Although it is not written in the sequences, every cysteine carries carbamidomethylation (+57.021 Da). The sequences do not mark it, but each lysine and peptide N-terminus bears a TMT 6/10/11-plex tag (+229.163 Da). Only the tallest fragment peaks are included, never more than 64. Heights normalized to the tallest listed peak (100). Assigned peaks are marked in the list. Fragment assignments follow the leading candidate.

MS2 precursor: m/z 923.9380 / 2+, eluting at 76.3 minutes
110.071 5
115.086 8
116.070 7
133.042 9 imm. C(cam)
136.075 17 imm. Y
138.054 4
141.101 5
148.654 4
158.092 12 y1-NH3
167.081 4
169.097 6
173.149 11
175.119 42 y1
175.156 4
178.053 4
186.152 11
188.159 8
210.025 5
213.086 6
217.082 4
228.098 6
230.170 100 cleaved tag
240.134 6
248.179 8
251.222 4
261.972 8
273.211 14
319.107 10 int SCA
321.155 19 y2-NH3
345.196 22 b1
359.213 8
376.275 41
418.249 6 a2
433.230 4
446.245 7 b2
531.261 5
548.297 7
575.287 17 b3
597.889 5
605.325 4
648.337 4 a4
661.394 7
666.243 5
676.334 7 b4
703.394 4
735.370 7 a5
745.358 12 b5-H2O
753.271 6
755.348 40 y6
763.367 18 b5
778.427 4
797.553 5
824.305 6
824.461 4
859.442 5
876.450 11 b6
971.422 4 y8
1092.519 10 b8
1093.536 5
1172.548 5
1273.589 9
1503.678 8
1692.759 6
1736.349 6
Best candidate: DTQ[Deamidated]TSITDSCAVYR
Estimated confidence: near certain, 99%
Mods: deamidation on Q3 | Calculated mass: 1845.8617 Da | Intensity explained: 55% | From protein: Signal recognition particle receptor subunit beta (SRPRB, Q9Y5M8) | Position in protein: 91-104 | Species: Homo sapiens | Stretches of unproven order: T7-D8, S9-Y13

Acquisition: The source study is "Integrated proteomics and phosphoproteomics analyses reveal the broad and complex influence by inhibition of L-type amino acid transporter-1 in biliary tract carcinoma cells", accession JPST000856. Sample origin: Homo sapiens. Experimental condition: strain: HuCCT1; material: biliary tract cancer cells; extract: whole proteome. Proteins were cut into peptides with trypsin. The peptides were measured on Q Exactive.